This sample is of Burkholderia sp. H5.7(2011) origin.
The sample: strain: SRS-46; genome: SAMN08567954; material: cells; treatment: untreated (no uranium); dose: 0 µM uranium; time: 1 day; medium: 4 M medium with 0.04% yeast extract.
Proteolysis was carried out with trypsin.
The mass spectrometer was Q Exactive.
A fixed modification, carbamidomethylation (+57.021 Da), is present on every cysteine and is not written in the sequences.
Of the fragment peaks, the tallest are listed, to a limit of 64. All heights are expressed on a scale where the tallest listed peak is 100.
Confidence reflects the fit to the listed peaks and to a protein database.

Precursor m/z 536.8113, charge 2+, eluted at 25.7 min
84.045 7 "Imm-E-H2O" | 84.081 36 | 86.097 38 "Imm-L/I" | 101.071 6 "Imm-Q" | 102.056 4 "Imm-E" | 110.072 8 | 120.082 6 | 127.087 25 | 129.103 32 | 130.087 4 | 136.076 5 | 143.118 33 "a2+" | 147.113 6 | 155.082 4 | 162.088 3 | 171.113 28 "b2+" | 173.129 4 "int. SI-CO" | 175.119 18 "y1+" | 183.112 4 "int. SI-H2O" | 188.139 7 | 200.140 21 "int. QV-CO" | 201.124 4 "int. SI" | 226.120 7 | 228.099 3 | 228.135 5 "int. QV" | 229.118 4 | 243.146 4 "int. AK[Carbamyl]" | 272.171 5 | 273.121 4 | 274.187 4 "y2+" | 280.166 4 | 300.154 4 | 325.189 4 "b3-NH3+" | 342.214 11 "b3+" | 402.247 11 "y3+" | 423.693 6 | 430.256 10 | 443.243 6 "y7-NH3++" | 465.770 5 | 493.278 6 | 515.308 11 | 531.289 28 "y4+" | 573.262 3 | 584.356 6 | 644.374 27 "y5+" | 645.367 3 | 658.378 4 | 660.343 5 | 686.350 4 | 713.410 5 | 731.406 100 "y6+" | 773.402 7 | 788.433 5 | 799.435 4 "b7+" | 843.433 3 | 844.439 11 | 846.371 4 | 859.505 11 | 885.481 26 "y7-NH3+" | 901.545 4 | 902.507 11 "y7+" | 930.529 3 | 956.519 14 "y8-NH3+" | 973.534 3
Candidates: {"VAK[Carbamyl]SIEQVR": "strong, 85%", "[Carbamyl]-VAKSIEQVR": "very weak, 5%"}
Localization is not certain.
Mods: carbamylation on K3 | Molecular formula: C45H81N15O15 | Calculated monoisotopic mass: 1071.6037 Da | Error: +4.1 ppm | Matched intensity: 59% | Bonds covered: 7 of 8 | Observed mass: 1071.608 Da